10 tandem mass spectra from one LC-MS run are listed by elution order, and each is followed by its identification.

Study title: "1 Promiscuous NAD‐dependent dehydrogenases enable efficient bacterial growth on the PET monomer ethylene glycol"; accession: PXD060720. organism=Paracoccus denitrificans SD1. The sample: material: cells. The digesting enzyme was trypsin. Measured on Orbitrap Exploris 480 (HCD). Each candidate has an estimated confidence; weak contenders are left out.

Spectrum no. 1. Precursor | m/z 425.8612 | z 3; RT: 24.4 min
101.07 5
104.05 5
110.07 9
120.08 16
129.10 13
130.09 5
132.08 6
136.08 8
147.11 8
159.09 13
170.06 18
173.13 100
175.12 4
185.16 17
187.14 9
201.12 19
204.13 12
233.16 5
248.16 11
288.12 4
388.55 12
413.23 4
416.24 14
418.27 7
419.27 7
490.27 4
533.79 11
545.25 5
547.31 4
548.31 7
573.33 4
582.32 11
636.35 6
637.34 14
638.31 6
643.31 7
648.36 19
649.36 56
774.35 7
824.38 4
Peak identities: 110.07 [Imm-H] | 129.10 [y1-H2O] | 130.09 [y1-NH3] | 136.08 [Imm-Y] | 147.11 [y1] | 159.09 [Imm-W] | 204.13 [y2] | 545.25 [y11^2] | 643.31 [y7-H2O] | 824.38 [y8]
Suggested sequence: WAGHYDGGIDGK
Assignment confidence: 90%
Elemental formula: C57H78N16O18
Precursor mass error: -4.9 ppm
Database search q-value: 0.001
Source protein: Peptidoglycan-binding domain 1 protein (Pden_0537, A1AZF5)
Species: Paracoccus denitrificans
Observed mass: 1274.562 Da
Order taken from the database: A2-H4, Y5-D10

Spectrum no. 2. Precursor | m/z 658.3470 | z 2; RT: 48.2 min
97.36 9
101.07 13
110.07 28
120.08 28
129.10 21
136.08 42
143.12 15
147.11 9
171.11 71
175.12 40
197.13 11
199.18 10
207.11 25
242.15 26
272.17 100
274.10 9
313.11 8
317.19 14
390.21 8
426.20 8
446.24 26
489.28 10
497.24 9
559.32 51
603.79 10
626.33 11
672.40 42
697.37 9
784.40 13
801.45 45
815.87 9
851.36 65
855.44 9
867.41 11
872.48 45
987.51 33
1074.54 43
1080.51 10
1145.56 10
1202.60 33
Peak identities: 143.12 [a2] | 171.11 [b2] | 175.12 [y1] | 242.15 [b3] | 274.10 [ASD internal] | 317.19 [y3] | 426.20 [b5-H2O] | 446.24 [y4] | 497.24 [b6-H2O] | 559.32 [y5] | 672.40 [y6] | 801.45 [y7] | 872.48 [y8] | 987.51 [y9] | 1074.54 [y10] | 1202.60 [y12]
Suggested sequence: LGASDAEIIEAAR
Assignment confidence: 99%
Elemental formula: C55H94N16O21
Precursor mass error: +1.1 ppm
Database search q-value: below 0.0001
Source protein: ABC transporter related protein (Pden_4200, A1B9S0)
Species: Paracoccus denitrificans
Observed mass: 1314.679 Da
Order taken from the database: none

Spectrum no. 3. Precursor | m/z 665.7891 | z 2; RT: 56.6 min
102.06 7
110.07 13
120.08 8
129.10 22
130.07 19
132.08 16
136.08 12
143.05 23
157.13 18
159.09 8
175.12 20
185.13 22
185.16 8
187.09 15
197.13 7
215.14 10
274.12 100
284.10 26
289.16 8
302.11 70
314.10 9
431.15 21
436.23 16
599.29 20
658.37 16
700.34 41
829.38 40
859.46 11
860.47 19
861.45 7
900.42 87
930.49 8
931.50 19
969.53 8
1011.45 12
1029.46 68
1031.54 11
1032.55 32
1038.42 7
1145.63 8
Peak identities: 102.06 [Imm-E] | 120.08 [Imm-F] | 136.08 [Imm-Y] | 159.09 [Imm-W] | 175.12 [y1] | 274.12 [a2] | 284.10 [b2-H2O] | 289.16 [y2] | 302.11 [b2] | 431.15 [b3] | 436.23 [y3] | 599.29 [y4] | 700.34 [y5] | 829.38 [y6] | 900.42 [y7] | 1011.45 [y8-H2O] | 1029.46 [y8]
Suggested sequence: DWEAETYFNR
Assignment confidence: 99%
Elemental formula: C60H79N15O20
Precursor mass error: +0.8 ppm
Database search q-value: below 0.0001
Source protein: Nodulation protein E (Pden_1243, A1B1F4)
Species: Paracoccus denitrificans
Observed mass: 1329.564 Da
Order taken from the database: D1-W2

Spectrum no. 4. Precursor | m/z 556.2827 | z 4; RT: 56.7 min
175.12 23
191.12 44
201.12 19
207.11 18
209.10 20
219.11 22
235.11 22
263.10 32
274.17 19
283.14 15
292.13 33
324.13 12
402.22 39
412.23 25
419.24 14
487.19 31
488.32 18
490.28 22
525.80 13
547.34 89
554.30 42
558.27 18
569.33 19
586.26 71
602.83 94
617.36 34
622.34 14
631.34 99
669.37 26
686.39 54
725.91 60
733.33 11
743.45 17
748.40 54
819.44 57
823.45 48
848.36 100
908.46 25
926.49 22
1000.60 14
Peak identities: 175.12 [y1] | 209.10 [b2] | 235.11 [FD-CO internal] | 263.10 [FD internal] | 283.14 [GPGA internal] | 324.13 [b3] | 402.22 [y13^3] | 412.23 [y8^2] | 487.19 [b4] | 490.28 [y10^2] | 525.80 [y11^2] | 554.30 [y12^2] | 558.27 [a5] | 586.26 [b5] | 602.83 [y13^2] | 631.34 [y14^2] | 669.37 [y7-NH3] | 686.39 [y7] | 733.33 [b6] | 823.45 [y8] | 848.36 [b7]
Suggested sequence: HADYVFDIGPGAGVHGGQVVAR
Assignment confidence: 99%
Elemental formula: C99H148N30O29
Precursor mass error: -0.5 ppm
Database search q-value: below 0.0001
Source protein: UvrABC system protein A (uvrA, A1B4A0)
Species: Paracoccus denitrificans
Observed mass: 2221.102 Da
Order taken from the database: H1-A2, G13-V14, G16-A21
Likely also present: AGYAMESLIR (2+, m/z 555.78): 292.13 [b3] | 488.32 [y4] | 617.36 [y5] | 748.40 [y6] | 819.44 [y7]

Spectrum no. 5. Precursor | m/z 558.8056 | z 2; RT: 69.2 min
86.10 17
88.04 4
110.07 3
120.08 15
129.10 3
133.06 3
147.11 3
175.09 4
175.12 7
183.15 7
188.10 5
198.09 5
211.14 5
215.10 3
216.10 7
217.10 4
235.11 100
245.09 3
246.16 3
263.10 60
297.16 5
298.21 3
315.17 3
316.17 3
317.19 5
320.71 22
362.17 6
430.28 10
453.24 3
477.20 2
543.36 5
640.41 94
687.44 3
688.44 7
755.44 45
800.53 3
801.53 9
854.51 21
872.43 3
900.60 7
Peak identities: 86.10 [Imm-L/I] | 88.04 [a1] | 120.08 [Imm-F] | 175.12 [y1] | 183.15 [PI-CO internal] | 211.14 [PI internal] | 215.10 [VD internal] | 235.11 [a2] | 245.09 [b2-H2O] | 246.16 [y2] | 263.10 [b2] | 298.21 [ILA internal] | 317.19 [y3] | 320.71 [y6^2] | 362.17 [b3] | 430.28 [y4] | 477.20 [b4] | 543.36 [y5] | 640.41 [y6] | 755.44 [y7] | 854.51 [y8]
Suggested sequence: DFVDPILAAR
Assignment confidence: 99%
Elemental formula: C51H81N13O15
Precursor mass error: -0.8 ppm
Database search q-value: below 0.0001
Source protein: Outer membrane protein beta-barrel domain-containing protein (Pden_3587, A1B811)
Species: Paracoccus denitrificans
Observed mass: 1115.597 Da
Order taken from the database: D1-F2

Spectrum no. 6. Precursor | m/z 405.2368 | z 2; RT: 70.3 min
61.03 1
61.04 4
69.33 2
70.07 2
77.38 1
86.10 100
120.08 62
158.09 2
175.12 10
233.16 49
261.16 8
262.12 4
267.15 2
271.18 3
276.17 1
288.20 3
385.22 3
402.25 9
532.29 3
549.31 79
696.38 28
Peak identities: 86.10 [Imm-L/I] | 120.08 [Imm-F] | 158.09 [y1-NH3] | 175.12 [y1] | 233.16 [a2] | 261.16 [b2] | 262.12 [GFG internal] | 532.29 [y5-NH3] | 549.31 [y5] | 696.38 [y6]
Suggested sequence: LFLGFGR
Assignment confidence: 85%
Elemental formula: C40H60N10O8
Precursor mass error: -0.6 ppm
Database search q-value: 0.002
Source protein: Ethanolamine utilization protein, EutH (Pden_3585, A1B809)
Species: Paracoccus denitrificans
Observed mass: 808.459 Da
Order taken from the database: L3-G6

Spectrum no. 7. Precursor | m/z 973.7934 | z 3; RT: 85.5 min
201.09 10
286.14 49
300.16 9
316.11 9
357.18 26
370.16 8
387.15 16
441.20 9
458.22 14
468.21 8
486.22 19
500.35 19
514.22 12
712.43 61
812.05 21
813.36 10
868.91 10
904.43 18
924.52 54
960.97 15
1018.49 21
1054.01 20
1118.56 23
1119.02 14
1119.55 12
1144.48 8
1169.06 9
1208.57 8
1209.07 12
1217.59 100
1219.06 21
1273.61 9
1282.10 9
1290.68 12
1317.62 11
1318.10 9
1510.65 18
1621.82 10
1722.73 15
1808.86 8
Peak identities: 201.09 [AE internal] | 286.14 [b3] | 300.16 [EVA internal] | 316.11 [EAD internal] | 357.18 [b4] | 441.20 [DPDL internal] | 458.22 [a5] | 468.21 [b5-H2O] | 486.22 [b5] | 500.35 [y4] | 514.22 [PTEAD internal] | 712.43 [y6] | 813.36 [b8] | 868.91 [y16^2] | 904.43 [y17^2] | 924.52 [y8] | 960.97 [y18^2] | 1018.49 [y19^2] | 1054.01 [y20^2] | 1169.06 [y22^2] | 1208.57 [y23-H2O^2] | 1209.07 [y23-NH3^2] | 1217.59 [y23^2] | 1282.10 [y24^2] | 1290.68 [y12] | 1317.62 [y25^2] | 1621.82 [y15]
Suggested sequence: GEVAEPTEADLADCLDTAGHPDPDLVIR
Assignment confidence: 90%
Source protein: Isoprenyl transferase (Pden_3995, A1B967)
Species: Paracoccus denitrificans
Observed mass: 2918.358 Da

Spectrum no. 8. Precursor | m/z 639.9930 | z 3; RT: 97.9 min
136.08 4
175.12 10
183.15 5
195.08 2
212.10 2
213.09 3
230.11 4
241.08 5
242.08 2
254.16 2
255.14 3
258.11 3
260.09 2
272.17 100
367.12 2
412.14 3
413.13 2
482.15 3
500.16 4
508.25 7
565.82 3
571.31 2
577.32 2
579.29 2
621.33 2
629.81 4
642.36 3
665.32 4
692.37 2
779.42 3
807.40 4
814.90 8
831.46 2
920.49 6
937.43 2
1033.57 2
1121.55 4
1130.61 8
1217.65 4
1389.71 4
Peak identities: 175.12 [y1] | 213.09 [DP internal] | 230.11 [a2] | 241.08 [b2-NH3] | 242.08 [GDS-H2O internal] | 254.16 [y2-H2O] | 255.14 [y2-NH3] | 258.11 [b2] | 260.09 [GDS internal] | 272.17 [y2] | 412.14 [b4-H2O] | 413.13 [b4-NH3] | 500.16 [b5-NH3] | 629.81 [b12-H2O^2] | 642.36 [y6] | 665.32 [b13-H2O^2] | 779.42 [y7] | 814.90 [b16-H2O^2] | 937.43 [b9-H2O] | 1121.55 [b11-H2O]
Suggested sequence: QEGDSPILDLAHALADPR
Assignment confidence: 90%
Elemental formula: C82H132N24O29
Precursor mass error: -1.1 ppm
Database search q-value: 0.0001
Source protein: AAA ATPase (Pden_3625, A1B848)
Species: Paracoccus denitrificans
Observed mass: 1916.957 Da
Order taken from the database: Q1-E2, G3-A11, A13-D16

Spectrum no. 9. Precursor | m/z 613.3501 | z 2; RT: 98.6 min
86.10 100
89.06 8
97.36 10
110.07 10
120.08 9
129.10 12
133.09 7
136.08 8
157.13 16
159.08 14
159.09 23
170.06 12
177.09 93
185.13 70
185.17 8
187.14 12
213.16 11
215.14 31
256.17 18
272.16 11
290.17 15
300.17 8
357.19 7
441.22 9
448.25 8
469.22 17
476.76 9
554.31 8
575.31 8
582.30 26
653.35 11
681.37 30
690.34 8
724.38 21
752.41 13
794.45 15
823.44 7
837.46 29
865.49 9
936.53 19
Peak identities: 86.10 [Imm-L/I] | 157.13 [a2] | 159.08 [y2-H2O] | 159.09 [Imm-W] | 177.09 [y2] | 185.13 [b2] | 185.17 [LV-CO internal] | 187.14 [LT-CO internal] | 213.16 [LV internal] | 215.14 [LT internal] | 256.17 [b3] | 272.16 [y3-H2O] | 290.17 [y3] | 300.17 [WL internal] | 357.19 [GWL internal] | 469.22 [PGAGW internal] | 582.30 [PGAGWL internal] | 724.38 [b8] | 837.46 [b9] | 936.53 [b10]
Suggested sequence: LAAPGAGWLVLTG
Assignment confidence: 99%
Elemental formula: C58H92N14O15
Precursor mass error: -0.8 ppm
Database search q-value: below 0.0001
Source protein: ABC transporter related protein (Pden_0832, A1B0A0)
Species: Paracoccus denitrificans
Observed mass: 1224.686 Da
Order taken from the database: L1-A2, P4-W8, T12-G13

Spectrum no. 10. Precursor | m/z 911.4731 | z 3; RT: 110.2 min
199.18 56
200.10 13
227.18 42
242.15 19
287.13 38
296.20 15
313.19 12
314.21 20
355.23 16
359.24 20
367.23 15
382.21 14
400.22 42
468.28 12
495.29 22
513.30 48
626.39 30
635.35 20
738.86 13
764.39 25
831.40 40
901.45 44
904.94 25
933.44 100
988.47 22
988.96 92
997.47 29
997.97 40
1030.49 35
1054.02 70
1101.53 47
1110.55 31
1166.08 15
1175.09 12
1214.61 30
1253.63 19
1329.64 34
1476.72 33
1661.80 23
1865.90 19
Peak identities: 199.18 [a2] | 200.10 [AQ internal] | 227.18 [b2] | 242.15 [QL internal] | 287.13 [SAQ internal] | 296.20 [b3-H2O] | 313.19 [AQL internal] | 314.21 [b3] | 355.23 [QLL internal] | 359.24 [y3] | 367.23 [b4-H2O] | 400.22 [LSAQ internal] | 495.29 [b5-H2O] | 513.30 [b5] | 626.39 [b6] | 635.35 [y5] | 738.86 [y12^2] | 764.39 [y6] | 831.40 [y14^2] | 901.45 [y7] | 904.94 [y15^2] | 933.44 [y16^2] | 988.47 [y17-H2O^2] | 988.96 [y17-NH3^2] | 997.47 [y17^2] | 997.97 [y17^2 iso1] | 1030.49 [y8] | 1054.02 [y18^2] | 1101.53 [y9] | 1110.55 [y19^2] | 1166.08 [y20-NH3^2] | 1214.61 [y10] | 1253.63 [y22^2] | 1329.64 [y11] | 1476.72 [y12] | 1661.80 [y14] | 1865.90 [y16]
Suggested sequence: LLSAQLLQGFGQFDLAEHEFEALR
Assignment confidence: 99%
Elemental formula: C125H190N32O37
Precursor mass error: +0.2 ppm
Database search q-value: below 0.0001
Source protein: Tetratricopeptide TPR_2 repeat protein (Pden_0424, A1AZ44)
Species: Paracoccus denitrificans
Observed mass: 2731.397 Da
Order taken from the database: A4-Q5, G11-Q12, F20-E21, A22-R24